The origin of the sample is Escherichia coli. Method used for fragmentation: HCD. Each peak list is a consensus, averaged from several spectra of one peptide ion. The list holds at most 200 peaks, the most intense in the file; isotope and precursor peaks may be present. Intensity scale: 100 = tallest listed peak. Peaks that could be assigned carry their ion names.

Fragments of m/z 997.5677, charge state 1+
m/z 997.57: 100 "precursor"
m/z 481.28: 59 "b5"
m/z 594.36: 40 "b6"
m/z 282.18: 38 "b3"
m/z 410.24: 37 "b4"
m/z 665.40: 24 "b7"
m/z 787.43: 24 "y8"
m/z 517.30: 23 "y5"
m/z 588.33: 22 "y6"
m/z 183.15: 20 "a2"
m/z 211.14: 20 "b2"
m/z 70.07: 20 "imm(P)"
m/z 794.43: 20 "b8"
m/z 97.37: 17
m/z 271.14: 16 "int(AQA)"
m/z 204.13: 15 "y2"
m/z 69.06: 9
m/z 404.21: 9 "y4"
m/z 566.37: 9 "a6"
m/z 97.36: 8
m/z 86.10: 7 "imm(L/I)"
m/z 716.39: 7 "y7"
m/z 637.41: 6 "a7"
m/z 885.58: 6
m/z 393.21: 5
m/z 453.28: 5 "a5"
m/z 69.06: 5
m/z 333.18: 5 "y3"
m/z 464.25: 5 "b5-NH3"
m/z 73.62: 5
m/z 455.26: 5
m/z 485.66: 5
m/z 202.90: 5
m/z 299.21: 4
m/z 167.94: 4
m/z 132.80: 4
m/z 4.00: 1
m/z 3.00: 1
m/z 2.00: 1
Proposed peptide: PIAQALAEGK (confidence 99%)
Modified residues: none
Intensity explained: 87%
Cleavages seen: 7 of 9
Protein: DNA-binding protein StpA (stpA, P0ACG1)
Protein's organism: Escherichia coli
Residues whose order the peaks leave open: P1-I2, G9-K10